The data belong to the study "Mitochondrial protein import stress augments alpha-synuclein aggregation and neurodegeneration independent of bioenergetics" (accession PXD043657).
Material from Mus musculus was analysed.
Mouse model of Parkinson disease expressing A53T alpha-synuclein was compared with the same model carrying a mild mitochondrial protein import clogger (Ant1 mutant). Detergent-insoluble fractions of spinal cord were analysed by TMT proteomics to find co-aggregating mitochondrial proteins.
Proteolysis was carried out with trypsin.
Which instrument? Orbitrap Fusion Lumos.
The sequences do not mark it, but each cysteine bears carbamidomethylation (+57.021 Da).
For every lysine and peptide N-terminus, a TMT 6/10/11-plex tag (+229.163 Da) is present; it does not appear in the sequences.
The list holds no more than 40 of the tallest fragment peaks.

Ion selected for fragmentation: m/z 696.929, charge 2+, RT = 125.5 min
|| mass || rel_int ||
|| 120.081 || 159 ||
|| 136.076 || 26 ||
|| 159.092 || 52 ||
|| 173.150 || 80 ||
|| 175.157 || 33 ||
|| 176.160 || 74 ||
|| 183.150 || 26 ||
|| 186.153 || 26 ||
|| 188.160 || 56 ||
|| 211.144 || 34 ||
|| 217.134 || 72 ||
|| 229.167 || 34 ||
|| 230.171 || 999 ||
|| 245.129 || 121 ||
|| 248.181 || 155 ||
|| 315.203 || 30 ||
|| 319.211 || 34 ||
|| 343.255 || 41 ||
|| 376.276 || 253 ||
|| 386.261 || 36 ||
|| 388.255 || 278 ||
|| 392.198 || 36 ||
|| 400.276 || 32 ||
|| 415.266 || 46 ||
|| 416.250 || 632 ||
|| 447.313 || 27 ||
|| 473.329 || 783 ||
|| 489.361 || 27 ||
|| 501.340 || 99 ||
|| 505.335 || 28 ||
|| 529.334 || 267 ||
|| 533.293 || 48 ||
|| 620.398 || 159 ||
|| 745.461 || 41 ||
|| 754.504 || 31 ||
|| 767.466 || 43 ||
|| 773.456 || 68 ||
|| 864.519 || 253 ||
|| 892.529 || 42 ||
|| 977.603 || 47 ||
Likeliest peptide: WLPFFPK (prob. 99%)
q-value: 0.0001
Protein match: Rho guanine nucleotide exchange factor 11 (Arhgef11, Q68FM7)
Position in protein: 548-554
Order taken from the database: none
Marked peaks:
m/z 120.081: F immonium
m/z 159.092: W immonium
m/z 183.150: int LP-CO
m/z 211.144: int LP
m/z 217.134: int PF-CO
m/z 230.171: cleaved tag
m/z 245.129: int PF
m/z 376.276: y1
m/z 388.255: a1
m/z 392.198: int PFF
m/z 416.250: b1
m/z 473.329: y2
m/z 501.340: a2
m/z 529.334: b2
m/z 620.398: y3
m/z 745.461: a4
m/z 767.466: y4
m/z 773.456: b4
m/z 864.519: y5
m/z 977.603: y6